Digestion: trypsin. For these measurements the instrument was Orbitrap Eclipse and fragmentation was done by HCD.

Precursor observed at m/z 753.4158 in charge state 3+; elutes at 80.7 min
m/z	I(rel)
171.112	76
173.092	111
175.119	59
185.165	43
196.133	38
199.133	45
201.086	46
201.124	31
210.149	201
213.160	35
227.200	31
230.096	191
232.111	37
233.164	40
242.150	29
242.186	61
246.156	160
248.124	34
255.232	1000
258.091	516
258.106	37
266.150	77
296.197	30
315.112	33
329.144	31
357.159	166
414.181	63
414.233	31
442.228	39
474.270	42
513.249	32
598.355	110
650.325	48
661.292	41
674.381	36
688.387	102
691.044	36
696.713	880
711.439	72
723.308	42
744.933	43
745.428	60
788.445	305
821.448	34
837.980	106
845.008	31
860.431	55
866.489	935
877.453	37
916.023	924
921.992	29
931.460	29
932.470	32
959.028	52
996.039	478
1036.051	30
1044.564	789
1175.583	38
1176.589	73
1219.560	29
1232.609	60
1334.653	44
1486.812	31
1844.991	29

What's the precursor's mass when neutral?
The neutral mass is 2257.226 Da, from (m/z − 1.00728) × 3.

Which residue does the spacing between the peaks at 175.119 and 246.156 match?
gap=71.037; residue=alanine (A); residue mass=71.037

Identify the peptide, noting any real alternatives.
AVPC[Carbamidomethyl]VGVSIGVERIFSVLEAR, probability 0.98

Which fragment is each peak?
175.119: y1
246.156: y2
674.381: y6
821.448: y7
688.387: y12++
744.933: y13++
788.445: y14++
837.980: y15++
866.489: y16++
916.023: y17++
996.039: y18++
1044.564: y19++
696.713: y19+++
171.112: b2
1036.051: y19-NH3++
173.092: internal-EA-CO
185.165: internal-VL-CO
201.086: internal-EA
201.124: internal-SI
213.160: internal-VL
230.096: internal-PC[Carbamidomethyl]-CO
258.091: internal-PC[Carbamidomethyl]
357.159: internal-VPC[Carbamidomethyl]
414.181: internal-PC[Carbamidomethyl]VG
513.249: internal-PC[Carbamidomethyl]VGV
745.428: y13++ isotope